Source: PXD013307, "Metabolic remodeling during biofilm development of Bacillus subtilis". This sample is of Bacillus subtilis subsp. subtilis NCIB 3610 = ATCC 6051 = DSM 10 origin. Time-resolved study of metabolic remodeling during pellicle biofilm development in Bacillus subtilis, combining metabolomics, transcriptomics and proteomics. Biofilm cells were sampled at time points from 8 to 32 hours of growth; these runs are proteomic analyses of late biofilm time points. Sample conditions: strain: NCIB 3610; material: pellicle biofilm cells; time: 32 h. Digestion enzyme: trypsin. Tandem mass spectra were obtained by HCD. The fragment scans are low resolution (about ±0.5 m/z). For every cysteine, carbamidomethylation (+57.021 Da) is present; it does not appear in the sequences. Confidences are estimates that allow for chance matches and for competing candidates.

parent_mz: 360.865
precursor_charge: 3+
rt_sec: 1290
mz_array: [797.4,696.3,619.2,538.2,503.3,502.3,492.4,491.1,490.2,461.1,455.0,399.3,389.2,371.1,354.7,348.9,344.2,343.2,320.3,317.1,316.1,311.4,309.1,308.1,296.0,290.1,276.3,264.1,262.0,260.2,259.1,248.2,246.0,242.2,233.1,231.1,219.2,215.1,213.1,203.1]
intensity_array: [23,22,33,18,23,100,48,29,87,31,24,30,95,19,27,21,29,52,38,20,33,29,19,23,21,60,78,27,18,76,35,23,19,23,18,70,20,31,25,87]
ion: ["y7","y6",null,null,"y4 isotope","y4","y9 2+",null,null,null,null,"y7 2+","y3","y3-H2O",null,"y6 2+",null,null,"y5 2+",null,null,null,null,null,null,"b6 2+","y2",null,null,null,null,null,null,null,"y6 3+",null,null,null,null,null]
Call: PGETGHLLTR (firm, 99%)
Formula: C46H77N15O15; Theoretical neutral mass: 1079.5724 Da; Bond coverage: 7 of 9; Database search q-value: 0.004; Protein's organism: Bacillus subtilis; Measured neutral mass: 1079.573 Da